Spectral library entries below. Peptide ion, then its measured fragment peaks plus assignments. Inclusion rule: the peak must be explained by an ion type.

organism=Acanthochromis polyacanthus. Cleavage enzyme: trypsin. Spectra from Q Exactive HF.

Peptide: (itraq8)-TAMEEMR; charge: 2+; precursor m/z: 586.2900
102.055	12	immonium E
104.053	20	immonium M
112.087	11	immonium R-NH3
158.093	28	y(1)-NH3
175.119	97	y(1)
289.133	20	y(2)-NH3
305.210	17	whole tag
306.159	100	y(2)
390.136	8	int(MEE)
406.259	15	b(1)
435.202	21	y(3)
459.284	6	b(2)-H2O
477.296	18	b(2)
608.338	14	b(3)
695.286	16	y(5)
737.379	23	b(4)
766.322	24	y(6)
838.433	7	a(5)
866.427	44	b(5)
P(correct): 99%